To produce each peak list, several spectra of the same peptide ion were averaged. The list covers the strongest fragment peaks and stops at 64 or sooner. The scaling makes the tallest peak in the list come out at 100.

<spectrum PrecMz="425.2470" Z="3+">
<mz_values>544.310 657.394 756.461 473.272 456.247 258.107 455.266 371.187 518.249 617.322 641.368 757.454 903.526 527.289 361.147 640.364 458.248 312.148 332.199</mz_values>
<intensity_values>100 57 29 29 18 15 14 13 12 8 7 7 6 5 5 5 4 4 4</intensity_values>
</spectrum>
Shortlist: {"GEALFVLAQLGR": "99%"}
Molecular formula: C58H96N16O16
Theoretical neutral mass: 1272.7190 Da
Stretches of unproven order: G1-A3, Q9-R12
What each peak is: 258.107 b3, 371.187 b4, 455.266 y4-H2O, 456.247 y4-NH3, 473.272 y4, 518.249 b5, 527.289 y5-NH3, 544.310 y5, 617.322 b6, 640.364 y6-NH3, 657.394 y6, 756.461 y7, 757.454 y7 isotope, 903.526 y8

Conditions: The material is from Zea mays. Frag. method: CID.